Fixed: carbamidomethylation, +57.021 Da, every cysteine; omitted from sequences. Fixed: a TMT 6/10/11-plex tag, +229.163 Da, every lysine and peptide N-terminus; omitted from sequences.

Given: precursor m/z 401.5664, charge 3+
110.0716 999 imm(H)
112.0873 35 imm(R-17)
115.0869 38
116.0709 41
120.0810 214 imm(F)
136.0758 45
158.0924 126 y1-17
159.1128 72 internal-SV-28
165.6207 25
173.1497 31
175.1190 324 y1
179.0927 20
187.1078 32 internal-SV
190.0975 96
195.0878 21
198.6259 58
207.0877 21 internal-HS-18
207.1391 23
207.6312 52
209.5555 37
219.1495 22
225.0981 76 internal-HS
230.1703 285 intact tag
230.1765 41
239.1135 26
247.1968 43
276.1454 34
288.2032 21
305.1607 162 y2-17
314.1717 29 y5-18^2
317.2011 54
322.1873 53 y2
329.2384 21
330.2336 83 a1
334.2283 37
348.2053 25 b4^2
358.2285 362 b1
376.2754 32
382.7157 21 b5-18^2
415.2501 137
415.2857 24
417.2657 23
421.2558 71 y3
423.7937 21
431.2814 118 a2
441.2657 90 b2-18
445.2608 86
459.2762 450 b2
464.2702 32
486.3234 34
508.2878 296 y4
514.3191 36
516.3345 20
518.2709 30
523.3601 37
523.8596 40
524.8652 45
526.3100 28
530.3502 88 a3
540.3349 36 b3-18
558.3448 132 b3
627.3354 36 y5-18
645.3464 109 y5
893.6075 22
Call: QTVHSVFR
Confidence: 99%
Theoretical neutral mass: 1201.6770 Da
Precursor mass error: +0.3 ppm
Backbone bonds with an ion: 7 of 7
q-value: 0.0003
Protein: ATP-binding cassette sub-family D member 3 (ABCD3, P28288)
Location: 290-297
Organism: Homo sapiens
Measured neutral mass: 1201.677 Da

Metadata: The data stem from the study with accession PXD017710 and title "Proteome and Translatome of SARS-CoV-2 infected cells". Sampled organism(s): Homo sapiens. Proteins were proteolysed with trypsin. Acquisition details: instrument Q Exactive HF, fragmentation HCD.